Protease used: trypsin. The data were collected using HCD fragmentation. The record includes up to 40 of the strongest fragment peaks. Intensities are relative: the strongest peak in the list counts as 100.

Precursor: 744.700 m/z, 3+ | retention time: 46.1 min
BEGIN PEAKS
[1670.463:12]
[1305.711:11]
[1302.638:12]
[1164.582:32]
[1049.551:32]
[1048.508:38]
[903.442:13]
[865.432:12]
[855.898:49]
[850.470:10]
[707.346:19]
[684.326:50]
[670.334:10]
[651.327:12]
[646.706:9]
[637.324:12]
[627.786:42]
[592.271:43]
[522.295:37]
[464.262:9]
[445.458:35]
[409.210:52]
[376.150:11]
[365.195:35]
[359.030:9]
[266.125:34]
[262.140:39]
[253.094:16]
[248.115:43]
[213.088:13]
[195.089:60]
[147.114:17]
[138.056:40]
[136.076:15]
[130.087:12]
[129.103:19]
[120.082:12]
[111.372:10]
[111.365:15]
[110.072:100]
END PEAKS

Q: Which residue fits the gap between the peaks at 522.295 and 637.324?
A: The residue matching the gap of 115.029 is aspartate (D), residue mass 115.027.

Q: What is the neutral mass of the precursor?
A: The neutral mass is 2231.078 Da, from (m/z − 1.00728) × 3.

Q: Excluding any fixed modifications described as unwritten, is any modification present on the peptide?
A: No, there is none to report.

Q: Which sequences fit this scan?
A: HGAVVNESHHDALVEDIFDK
Chance of being right: 0.99
Competing matches: nothing close

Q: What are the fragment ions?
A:
* 110.072 = immonium H
* 195.089 = b(2)
* 409.210 = y(3)
* 684.326 = b(13)^2+
* 855.898 = b(16)^2+
* 592.271 = b(11)^2+
* 248.115 = b(3)-18
* 627.786 = b(12)^2+
* 262.140 = y(2)
* 522.295 = y(4)
* 365.195 = b(4)
* 266.125 = b(3)
* 1049.551 = y(9)
* 1164.582 = y(10)
* 129.103 = y(1)-18
* 707.346 = b(7)
* 147.114 = y(1)
* 253.094 = int. HD
* 903.442 = b(17)-18^2+
* 651.327 = y(11)^2+
* 130.087 = y(1)-17
* 637.324 = y(5)
* 120.082 = immonium F
* 865.432 = y(7)
* 464.262 = b(5)